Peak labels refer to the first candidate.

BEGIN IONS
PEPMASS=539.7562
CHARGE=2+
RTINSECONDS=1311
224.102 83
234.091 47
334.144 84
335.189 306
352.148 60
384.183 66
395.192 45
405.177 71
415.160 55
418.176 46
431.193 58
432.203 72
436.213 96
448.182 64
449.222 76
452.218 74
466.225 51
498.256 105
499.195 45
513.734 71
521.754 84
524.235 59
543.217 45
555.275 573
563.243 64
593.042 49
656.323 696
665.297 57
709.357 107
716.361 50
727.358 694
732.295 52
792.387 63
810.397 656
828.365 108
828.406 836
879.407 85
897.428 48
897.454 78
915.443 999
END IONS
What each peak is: {"915.443": "y9", "828.406": "y8", "656.323": "y6", "727.358": "y7", "810.397": "y8-H2O", "555.275": "y5", "335.189": "y3", "709.357": "y7-H2O", "498.256": "y4", "334.144": "b3-H2O", "449.222": "y9-H2O²⁺", "405.177": "b4-H2O", "563.243": "b6-H2O", "352.148": "b3", "524.235": "b5", "897.428": "y9-H2O"}
Putative IDs:
* YSTATGYTSK (99%)
Modified residues: none
Share of listed intensity explained: 78%
Backbone bonds with an ion: 7 of 9
Species: Flavobacterium johnsoniae
Residues whose order the peaks leave open: T8-K10

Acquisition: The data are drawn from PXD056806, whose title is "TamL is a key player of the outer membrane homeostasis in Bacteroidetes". Organism: Flavobacterium johnsoniae. Digestion of the proteins employed trypsin. The data come from timsTOF Pro.